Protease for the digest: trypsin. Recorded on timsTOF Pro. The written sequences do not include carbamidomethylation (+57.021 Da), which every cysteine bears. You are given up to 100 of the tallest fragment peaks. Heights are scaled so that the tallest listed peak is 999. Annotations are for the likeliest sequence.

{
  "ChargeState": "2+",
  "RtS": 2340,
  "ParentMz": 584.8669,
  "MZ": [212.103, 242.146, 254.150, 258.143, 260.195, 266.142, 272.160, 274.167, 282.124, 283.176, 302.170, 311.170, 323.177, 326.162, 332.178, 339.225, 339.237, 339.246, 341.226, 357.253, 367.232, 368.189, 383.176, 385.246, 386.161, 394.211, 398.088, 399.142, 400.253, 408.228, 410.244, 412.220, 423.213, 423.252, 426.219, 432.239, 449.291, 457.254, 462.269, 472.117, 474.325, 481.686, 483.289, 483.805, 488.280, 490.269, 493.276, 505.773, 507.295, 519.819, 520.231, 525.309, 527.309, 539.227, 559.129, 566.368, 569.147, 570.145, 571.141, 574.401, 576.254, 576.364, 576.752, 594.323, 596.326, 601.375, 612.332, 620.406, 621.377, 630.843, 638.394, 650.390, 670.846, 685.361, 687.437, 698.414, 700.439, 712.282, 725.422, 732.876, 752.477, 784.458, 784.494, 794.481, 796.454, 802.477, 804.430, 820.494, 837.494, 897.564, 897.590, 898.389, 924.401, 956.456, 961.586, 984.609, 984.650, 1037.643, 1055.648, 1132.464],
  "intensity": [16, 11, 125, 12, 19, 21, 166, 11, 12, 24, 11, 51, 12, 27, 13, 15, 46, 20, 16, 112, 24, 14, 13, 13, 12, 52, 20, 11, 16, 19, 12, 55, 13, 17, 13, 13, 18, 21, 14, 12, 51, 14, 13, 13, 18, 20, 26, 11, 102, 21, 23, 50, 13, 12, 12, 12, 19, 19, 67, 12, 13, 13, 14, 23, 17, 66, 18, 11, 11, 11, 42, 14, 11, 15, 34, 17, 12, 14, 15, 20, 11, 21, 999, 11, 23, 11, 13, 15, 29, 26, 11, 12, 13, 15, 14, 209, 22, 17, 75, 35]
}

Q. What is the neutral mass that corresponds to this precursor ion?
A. In daltons, 1167.719, from (m/z − 1.00728) × 2.

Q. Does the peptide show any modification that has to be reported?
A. No, none to report.

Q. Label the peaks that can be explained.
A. 260.195 [y2], 474.325 [y4], 687.437 [y6], 784.494 [y7], 897.564 [y8], 449.291 [y8^2], 984.609 [y9], 1055.648 [y10], 272.160 [b3], 385.246 [b4], 796.454 [b8], 483.805 [y9-18^2], 1037.643 [y10-18], 519.819 [y10-17^2], 254.150 [b3-18], 367.232 [b4-18], 576.364 [p-17^2], 212.103 [internal-PN], 311.170 [internal-PNV], 412.220 [internal-SLPN]

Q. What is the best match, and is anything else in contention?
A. LASLPNVTIIK [firm]

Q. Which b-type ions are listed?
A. b3, b4 and b8.